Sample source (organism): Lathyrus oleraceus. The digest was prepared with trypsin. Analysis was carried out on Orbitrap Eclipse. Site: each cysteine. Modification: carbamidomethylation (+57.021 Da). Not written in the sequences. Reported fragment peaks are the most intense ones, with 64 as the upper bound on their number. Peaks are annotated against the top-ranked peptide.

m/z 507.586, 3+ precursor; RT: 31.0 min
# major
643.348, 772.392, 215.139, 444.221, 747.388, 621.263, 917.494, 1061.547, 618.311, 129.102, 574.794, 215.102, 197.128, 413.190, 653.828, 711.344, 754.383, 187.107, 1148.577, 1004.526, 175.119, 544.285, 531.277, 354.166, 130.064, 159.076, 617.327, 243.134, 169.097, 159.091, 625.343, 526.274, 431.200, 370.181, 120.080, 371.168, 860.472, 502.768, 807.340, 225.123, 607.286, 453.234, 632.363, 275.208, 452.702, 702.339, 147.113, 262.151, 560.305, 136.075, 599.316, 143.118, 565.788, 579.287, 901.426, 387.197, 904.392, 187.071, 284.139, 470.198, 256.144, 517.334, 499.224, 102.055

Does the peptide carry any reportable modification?
No, there is none to report.

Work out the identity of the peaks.
y1 147.113
y2 275.208
y4 517.334
y5 632.363
y6 747.388
y7 860.472
y8 917.494
y9 1004.526
y9^2+ 502.768
y10 1061.547
y10^2+ 531.277
y11 1148.577
y11^2+ 574.794
y12^2+ 618.311
y13^2+ 653.828
y14^2+ 711.344
b2 215.102
y1-H2O 129.102
y11-H2O^2+ 565.788
y14-H2O^2+ 702.339
a2 187.107
imm. E 102.055

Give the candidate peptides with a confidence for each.
VDASSGSGLDDELKK, firm